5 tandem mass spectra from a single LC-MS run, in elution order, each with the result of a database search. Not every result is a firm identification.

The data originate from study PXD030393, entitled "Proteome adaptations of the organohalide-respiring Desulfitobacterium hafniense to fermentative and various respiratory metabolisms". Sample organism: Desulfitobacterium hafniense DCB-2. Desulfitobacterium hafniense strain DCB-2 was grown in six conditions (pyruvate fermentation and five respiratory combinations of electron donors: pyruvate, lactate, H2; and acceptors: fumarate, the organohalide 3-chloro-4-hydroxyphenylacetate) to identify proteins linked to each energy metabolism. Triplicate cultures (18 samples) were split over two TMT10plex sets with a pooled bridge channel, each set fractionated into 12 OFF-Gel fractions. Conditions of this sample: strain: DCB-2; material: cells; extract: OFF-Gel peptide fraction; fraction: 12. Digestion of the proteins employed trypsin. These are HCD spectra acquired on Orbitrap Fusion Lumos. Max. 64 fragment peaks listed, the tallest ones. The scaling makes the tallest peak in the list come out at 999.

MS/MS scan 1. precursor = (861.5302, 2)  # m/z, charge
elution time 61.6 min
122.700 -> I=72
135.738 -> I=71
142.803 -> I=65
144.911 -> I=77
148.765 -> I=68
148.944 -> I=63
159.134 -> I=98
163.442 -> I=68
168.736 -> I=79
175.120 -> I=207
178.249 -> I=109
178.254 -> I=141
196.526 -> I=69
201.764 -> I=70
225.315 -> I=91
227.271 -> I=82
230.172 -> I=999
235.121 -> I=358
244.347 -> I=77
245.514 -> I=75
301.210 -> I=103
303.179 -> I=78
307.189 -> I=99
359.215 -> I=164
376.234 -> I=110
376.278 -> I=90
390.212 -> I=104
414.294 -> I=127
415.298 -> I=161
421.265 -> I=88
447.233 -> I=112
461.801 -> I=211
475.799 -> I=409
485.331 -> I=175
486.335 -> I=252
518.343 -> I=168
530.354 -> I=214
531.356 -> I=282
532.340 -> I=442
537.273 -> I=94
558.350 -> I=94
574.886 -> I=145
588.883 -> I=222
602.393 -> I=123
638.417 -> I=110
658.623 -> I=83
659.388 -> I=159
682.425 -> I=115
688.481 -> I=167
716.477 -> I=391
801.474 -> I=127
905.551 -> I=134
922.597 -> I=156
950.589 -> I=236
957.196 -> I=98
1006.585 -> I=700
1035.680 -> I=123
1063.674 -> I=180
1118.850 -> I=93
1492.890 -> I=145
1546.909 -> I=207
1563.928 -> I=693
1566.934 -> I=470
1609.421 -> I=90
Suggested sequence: (tmt)-EK(tmt)PHIIVGSAGR, firm, 99%
Bond coverage: 9 of 11
Ions assigned:
122.700 -> I=72 ?
135.738 -> I=71 ?
142.803 -> I=65 ?
144.911 -> I=77 ?
148.765 -> I=68 ?
148.944 -> I=63 ?
159.134 -> I=98 ?
163.442 -> I=68 ?
168.736 -> I=79 ?
175.120 -> I=207 y1
178.249 -> I=109 ?
178.254 -> I=141 ?
196.526 -> I=69 ?
201.764 -> I=70 ?
225.315 -> I=91 ?
227.271 -> I=82 ?
230.172 -> I=999 intact tag
235.121 -> I=358 ?
244.347 -> I=77 ?
245.514 -> I=75 ?
301.210 -> I=103 ?
303.179 -> I=78 y3
307.189 -> I=99 ?
359.215 -> I=164 b1
376.234 -> I=110 ?
376.278 -> I=90 ?
390.212 -> I=104 y4
414.294 -> I=127 ?
415.298 -> I=161 ?
421.265 -> I=88 ?
447.233 -> I=112 y5
461.801 -> I=211 ?
475.799 -> I=409 ?
485.331 -> I=175 ?
486.335 -> I=252 ?
518.343 -> I=168 ?
530.354 -> I=214 ?
531.356 -> I=282 ?
532.340 -> I=442 ?
537.273 -> I=94 ?
558.350 -> I=94 ?
574.886 -> I=145 ?
588.883 -> I=222 b6^2
602.393 -> I=123 ?
638.417 -> I=110 b7^2
658.623 -> I=83 ?
659.388 -> I=159 y7
682.425 -> I=115 y11^2
688.481 -> I=167 a2
716.477 -> I=391 b2
801.474 -> I=127 ?
905.551 -> I=134 ?
922.597 -> I=156 a4
950.589 -> I=236 b4
957.196 -> I=98 ?
1006.585 -> I=700 y10
1035.680 -> I=123 a5
1063.674 -> I=180 b5
1118.850 -> I=93 ?
1492.890 -> I=145 ?
1546.909 -> I=207 ?
1563.928 -> I=693 ?
1566.934 -> I=470 ?
1609.421 -> I=90 ?

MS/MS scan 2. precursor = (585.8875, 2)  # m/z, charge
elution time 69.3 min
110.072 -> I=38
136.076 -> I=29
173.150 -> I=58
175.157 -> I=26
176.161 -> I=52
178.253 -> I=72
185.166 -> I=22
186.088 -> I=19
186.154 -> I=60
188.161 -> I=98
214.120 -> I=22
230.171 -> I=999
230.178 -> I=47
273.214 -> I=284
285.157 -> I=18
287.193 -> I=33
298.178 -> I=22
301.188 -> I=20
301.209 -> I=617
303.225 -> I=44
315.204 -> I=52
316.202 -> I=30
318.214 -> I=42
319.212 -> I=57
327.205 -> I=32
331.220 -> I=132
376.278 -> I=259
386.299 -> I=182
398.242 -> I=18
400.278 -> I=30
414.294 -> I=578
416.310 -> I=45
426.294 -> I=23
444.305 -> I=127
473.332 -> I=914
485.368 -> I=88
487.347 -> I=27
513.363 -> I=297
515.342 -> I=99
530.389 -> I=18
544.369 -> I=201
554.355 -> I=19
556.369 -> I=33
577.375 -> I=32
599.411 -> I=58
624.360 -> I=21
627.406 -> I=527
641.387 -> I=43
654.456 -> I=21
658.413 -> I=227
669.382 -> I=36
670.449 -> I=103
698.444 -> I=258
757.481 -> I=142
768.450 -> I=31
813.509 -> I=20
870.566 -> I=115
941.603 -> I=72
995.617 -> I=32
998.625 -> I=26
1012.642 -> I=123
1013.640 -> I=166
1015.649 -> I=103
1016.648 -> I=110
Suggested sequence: (tmt)-ALVNAPK(tmt), good, 90%
Bond coverage: 6 of 6
Ions assigned:
110.072 -> I=38 ?
136.076 -> I=29 ?
173.150 -> I=58 ?
175.157 -> I=26 ?
176.161 -> I=52 ?
178.253 -> I=72 ?
185.166 -> I=22 ?
186.088 -> I=19 internal NA
186.154 -> I=60 ?
188.161 -> I=98 ?
214.120 -> I=22 internal VN
230.171 -> I=999 intact tag
230.178 -> I=47 ?
273.214 -> I=284 a1
285.157 -> I=18 internal VNA
287.193 -> I=33 ?
298.178 -> I=22 ?
301.188 -> I=20 ?
301.209 -> I=617 b1
303.225 -> I=44 ?
315.204 -> I=52 ?
316.202 -> I=30 ?
318.214 -> I=42 ?
319.212 -> I=57 ?
327.205 -> I=32 internal LVN
331.220 -> I=132 ?
376.278 -> I=259 y1
386.299 -> I=182 a2
398.242 -> I=18 internal LVNA
400.278 -> I=30 ?
414.294 -> I=578 b2
416.310 -> I=45 ?
426.294 -> I=23 ?
444.305 -> I=127 ?
473.332 -> I=914 y2
485.368 -> I=88 a3
487.347 -> I=27 ?
513.363 -> I=297 b3
515.342 -> I=99 ?
530.389 -> I=18 ?
544.369 -> I=201 y3
554.355 -> I=19 ?
556.369 -> I=33 ?
577.375 -> I=32 p-NH3^2
599.411 -> I=58 a4
624.360 -> I=21 ?
627.406 -> I=527 b4
641.387 -> I=43 y4-NH3
654.456 -> I=21 ?
658.413 -> I=227 y4
669.382 -> I=36 ?
670.449 -> I=103 a5
698.444 -> I=258 b5
757.481 -> I=142 y5
768.450 -> I=31 ?
813.509 -> I=20 ?
870.566 -> I=115 y6
941.603 -> I=72 ?
995.617 -> I=32 ?
998.625 -> I=26 ?
1012.642 -> I=123 ?
1013.640 -> I=166 ?
1015.649 -> I=103 ?
1016.648 -> I=110 ?

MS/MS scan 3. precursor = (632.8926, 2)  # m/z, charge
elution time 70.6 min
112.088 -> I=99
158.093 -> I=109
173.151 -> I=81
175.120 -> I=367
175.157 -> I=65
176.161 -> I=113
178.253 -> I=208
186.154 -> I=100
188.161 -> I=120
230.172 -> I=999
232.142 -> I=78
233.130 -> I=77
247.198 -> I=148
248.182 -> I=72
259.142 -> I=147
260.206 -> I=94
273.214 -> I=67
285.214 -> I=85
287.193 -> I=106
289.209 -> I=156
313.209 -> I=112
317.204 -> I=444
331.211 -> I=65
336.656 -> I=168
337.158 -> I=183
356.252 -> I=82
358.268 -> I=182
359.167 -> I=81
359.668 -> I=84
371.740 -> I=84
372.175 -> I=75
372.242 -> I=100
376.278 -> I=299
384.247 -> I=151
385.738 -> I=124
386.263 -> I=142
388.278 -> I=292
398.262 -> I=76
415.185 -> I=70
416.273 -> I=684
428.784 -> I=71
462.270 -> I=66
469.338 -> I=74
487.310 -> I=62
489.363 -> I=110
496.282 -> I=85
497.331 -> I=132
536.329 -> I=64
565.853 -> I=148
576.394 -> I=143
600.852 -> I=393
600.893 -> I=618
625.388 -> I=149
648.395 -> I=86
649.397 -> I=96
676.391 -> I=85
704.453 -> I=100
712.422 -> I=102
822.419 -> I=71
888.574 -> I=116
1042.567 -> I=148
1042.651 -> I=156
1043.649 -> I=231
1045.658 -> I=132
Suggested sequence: (tmt)-M(ox)ALQSIK(tmt), good, 85%
Bond coverage: 5 of 6
Ions assigned:
112.088 -> I=99 ?
158.093 -> I=109 ?
173.151 -> I=81 ?
175.120 -> I=367 ?
175.157 -> I=65 ?
176.161 -> I=113 ?
178.253 -> I=208 ?
186.154 -> I=100 ?
188.161 -> I=120 ?
230.172 -> I=999 intact tag
232.142 -> I=78 ?
233.130 -> I=77 ?
247.198 -> I=148 ?
248.182 -> I=72 ?
259.142 -> I=147 ?
260.206 -> I=94 ?
273.214 -> I=67 ?
285.214 -> I=85 ?
287.193 -> I=106 ?
289.209 -> I=156 ?
313.209 -> I=112 ?
317.204 -> I=444 ?
331.211 -> I=65 ?
336.656 -> I=168 ?
337.158 -> I=183 ?
356.252 -> I=82 ?
358.268 -> I=182 y1-H2O
359.167 -> I=81 ?
359.668 -> I=84 ?
371.740 -> I=84 ?
372.175 -> I=75 ?
372.242 -> I=100 ?
376.278 -> I=299 y1
384.247 -> I=151 b2-CH4SO
385.738 -> I=124 ?
386.263 -> I=142 ?
388.278 -> I=292 ?
398.262 -> I=76 ?
415.185 -> I=70 ?
416.273 -> I=684 ?
428.784 -> I=71 ?
462.270 -> I=66 ?
469.338 -> I=74 ?
487.310 -> I=62 ?
489.363 -> I=110 y2
496.282 -> I=85 ?
497.331 -> I=132 b3-CH4SO
536.329 -> I=64 ?
565.853 -> I=148 ?
576.394 -> I=143 y3
600.852 -> I=393 ?
600.893 -> I=618 p-CH4SO^2
625.388 -> I=149 b4-CH4SO
648.395 -> I=86 ?
649.397 -> I=96 ?
676.391 -> I=85 ?
704.453 -> I=100 y4
712.422 -> I=102 b5-CH4SO
822.419 -> I=71 ?
888.574 -> I=116 y6
1042.567 -> I=148 ?
1042.651 -> I=156 ?
1043.649 -> I=231 ?
1045.658 -> I=132 ?

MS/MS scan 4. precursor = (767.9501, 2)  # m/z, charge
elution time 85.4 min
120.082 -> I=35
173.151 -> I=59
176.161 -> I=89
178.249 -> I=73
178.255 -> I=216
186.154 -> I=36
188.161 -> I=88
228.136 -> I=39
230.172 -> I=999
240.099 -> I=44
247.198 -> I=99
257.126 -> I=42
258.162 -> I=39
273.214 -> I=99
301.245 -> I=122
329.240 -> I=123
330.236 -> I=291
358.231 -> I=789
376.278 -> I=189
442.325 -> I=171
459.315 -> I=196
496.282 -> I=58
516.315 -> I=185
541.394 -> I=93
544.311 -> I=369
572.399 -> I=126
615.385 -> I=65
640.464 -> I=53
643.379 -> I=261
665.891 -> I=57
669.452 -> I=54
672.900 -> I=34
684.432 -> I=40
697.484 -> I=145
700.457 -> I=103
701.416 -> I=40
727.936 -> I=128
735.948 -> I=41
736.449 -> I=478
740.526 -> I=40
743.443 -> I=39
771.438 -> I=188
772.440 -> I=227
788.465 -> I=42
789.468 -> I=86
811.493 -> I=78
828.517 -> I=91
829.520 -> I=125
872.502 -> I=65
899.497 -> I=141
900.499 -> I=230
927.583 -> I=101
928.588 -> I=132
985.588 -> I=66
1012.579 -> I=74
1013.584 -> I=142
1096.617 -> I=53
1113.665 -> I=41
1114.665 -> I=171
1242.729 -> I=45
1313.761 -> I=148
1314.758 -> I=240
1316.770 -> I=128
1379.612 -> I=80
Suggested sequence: (tmt)-QWVQQLM(ox)K(tmt), good, 90%
Bond coverage: 7 of 7
Ions assigned:
120.082 -> I=35 ?
173.151 -> I=59 ?
176.161 -> I=89 ?
178.249 -> I=73 ?
178.255 -> I=216 ?
186.154 -> I=36 ?
188.161 -> I=88 ?
228.136 -> I=39 ?
230.172 -> I=999 intact tag
240.099 -> I=44 ?
247.198 -> I=99 ?
257.126 -> I=42 ?
258.162 -> I=39 ?
273.214 -> I=99 ?
301.245 -> I=122 ?
329.240 -> I=123 ?
330.236 -> I=291 a1
358.231 -> I=789 b1
376.278 -> I=189 y1
442.325 -> I=171 ?
459.315 -> I=196 y2-CH4SO
496.282 -> I=58 ?
516.315 -> I=185 a2
541.394 -> I=93 ?
544.311 -> I=369 b2
572.399 -> I=126 y3-CH4SO
615.385 -> I=65 a3
640.464 -> I=53 ?
643.379 -> I=261 b3
665.891 -> I=57 ?
669.452 -> I=54 ?
672.900 -> I=34 ?
684.432 -> I=40 ?
697.484 -> I=145 ?
700.457 -> I=103 y4-CH4SO
701.416 -> I=40 ?
727.936 -> I=128 ?
735.948 -> I=41 p-CH4SO^2
736.449 -> I=478 ?
740.526 -> I=40 ?
743.443 -> I=39 a4
771.438 -> I=188 b4
772.440 -> I=227 ?
788.465 -> I=42 ?
789.468 -> I=86 ?
811.493 -> I=78 ?
828.517 -> I=91 y5-CH4SO
829.520 -> I=125 ?
872.502 -> I=65 ?
899.497 -> I=141 b5
900.499 -> I=230 ?
927.583 -> I=101 y6-CH4SO
928.588 -> I=132 ?
985.588 -> I=66 ?
1012.579 -> I=74 b6
1013.584 -> I=142 ?
1096.617 -> I=53 ?
1113.665 -> I=41 y7-CH4SO
1114.665 -> I=171 ?
1242.729 -> I=45 ?
1313.761 -> I=148 ?
1314.758 -> I=240 ?
1316.770 -> I=128 ?
1379.612 -> I=80 ?

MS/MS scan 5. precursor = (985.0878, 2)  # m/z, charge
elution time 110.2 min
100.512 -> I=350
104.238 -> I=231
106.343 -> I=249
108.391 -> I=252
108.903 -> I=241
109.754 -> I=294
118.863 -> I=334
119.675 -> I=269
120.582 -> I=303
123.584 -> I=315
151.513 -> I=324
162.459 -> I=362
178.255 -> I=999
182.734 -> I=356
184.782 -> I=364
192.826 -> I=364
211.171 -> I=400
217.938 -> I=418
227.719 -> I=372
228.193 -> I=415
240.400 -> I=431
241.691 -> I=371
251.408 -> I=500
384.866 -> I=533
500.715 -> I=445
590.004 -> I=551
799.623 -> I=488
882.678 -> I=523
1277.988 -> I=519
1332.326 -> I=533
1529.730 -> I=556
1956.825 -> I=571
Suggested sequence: no peptide assigned